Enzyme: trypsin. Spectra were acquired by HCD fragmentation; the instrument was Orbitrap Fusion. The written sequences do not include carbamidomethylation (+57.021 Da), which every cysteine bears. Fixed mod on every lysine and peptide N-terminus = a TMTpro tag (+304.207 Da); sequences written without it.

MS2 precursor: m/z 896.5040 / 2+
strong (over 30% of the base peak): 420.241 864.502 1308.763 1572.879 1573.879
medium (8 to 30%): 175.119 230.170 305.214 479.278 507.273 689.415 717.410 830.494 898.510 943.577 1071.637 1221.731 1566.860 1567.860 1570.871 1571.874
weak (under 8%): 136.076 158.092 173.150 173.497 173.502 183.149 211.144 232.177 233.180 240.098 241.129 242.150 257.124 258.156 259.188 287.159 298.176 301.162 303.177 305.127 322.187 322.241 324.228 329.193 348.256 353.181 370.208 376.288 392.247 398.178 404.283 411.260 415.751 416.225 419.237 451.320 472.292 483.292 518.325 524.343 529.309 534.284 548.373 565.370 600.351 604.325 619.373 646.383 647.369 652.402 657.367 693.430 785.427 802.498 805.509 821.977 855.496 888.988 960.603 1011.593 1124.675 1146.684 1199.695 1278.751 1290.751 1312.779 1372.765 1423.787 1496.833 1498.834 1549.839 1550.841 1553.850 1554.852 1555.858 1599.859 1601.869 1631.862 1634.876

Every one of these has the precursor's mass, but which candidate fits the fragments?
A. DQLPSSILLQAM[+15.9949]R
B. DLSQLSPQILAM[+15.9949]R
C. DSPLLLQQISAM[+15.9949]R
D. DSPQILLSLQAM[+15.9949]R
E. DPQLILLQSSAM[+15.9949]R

Choice C (DSPLLLQQISAM[+15.9949]R).

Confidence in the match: 0.99
Interpreted peaks:
- 158.092: y1-NH3
- 175.119: y1
- 258.156: y2-CH4SO
- 298.176: int. SPL
- 305.127: y2-NH3
- 305.214: whole tag
- 324.228: int. PLL
- 329.193: y3-CH4SO
- 370.208: int. LQQ
- 392.247: a1
- 411.260: int. SPLL
- 416.225: y4-CH4SO
- 420.241: b1
- 479.278: a2
- 483.292: int. LLQQ
- 507.273: b2
- 529.309: y5-CH4SO
- 565.370: int. PLLLQ
- 604.325: b3
- 657.367: y6-CH4SO
- 689.415: a4
- 693.430: int. PLLLQQ
- 717.410: b4
- 785.427: y7-CH4SO
- 802.498: a5
- 830.494: b5
- 864.502: precursor-CH4SO²⁺
- 898.510: y8-CH4SO
- 943.577: b6
- 1011.593: y9-CH4SO
- 1071.637: b7
- 1124.675: y10-CH4SO
- 1199.695: b8
- 1221.731: y11-CH4SO
- 1308.763: y12-CH4SO
- 1312.779: b9
- 1372.765: y12
- 1599.859: b12-H2O